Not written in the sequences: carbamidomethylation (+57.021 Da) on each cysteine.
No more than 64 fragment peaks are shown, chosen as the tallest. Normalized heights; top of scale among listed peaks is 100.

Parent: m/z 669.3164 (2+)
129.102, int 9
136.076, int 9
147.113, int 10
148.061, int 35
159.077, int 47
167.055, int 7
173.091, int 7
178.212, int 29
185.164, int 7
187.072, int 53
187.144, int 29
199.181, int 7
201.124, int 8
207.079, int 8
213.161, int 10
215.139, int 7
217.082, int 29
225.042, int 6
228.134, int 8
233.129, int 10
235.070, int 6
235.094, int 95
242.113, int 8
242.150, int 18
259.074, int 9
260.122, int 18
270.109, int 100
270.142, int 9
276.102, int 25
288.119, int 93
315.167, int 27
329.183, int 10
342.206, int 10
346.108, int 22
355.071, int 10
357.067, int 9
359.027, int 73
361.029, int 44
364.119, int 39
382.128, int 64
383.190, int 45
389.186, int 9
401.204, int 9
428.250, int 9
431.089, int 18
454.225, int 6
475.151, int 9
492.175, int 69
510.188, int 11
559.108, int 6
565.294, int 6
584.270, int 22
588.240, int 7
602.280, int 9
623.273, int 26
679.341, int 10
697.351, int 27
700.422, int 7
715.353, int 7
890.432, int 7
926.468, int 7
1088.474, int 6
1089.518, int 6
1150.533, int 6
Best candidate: DATINSLLQM[Oxidation]SE (0.99)
Chemical formula: C54H92N14O23S
Precursor mass error: +0.1 ppm
Share of listed intensity explained: 69%
Bonds covered: 9 of 11
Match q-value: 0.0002
Observed mass: 1336.618 Da
Order not fixed by the main ion series: D1-A2, N5-S6
Peak labels: {"y1": 148.061, "y2": 235.094, "y3": 382.128, "y4": 510.188, "y5": 623.273, "b2": 187.072, "b3": 288.119, "b4": 401.204, "b6": 602.280, "y2-H2O": 217.082, "y3-H2O": 364.119, "y4-H2O": 492.175, "b3-H2O": 270.109, "b4-H2O": 383.190, "b6-H2O": 584.270, "b7-H2O": 697.351, "a2": 159.077, "a3": 260.122, "internal AT": 173.091, "internal TI-CO": 187.144, "internal SL": 201.124, "internal TI": 215.139, "internal IN": 228.134, "internal LQ": 242.150, "internal QM[Oxidation]": 276.102, "internal INS": 315.167, "internal TIN": 329.183, "internal LQM[Oxidation]": 389.186, "internal INSL": 428.250}

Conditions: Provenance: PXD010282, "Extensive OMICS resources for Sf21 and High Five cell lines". Organisms in this study: Spodoptera frugiperda and Trichoplusia ni. Cleavage enzyme: trypsin. Note that fragments of known charge are reported as if singly charged.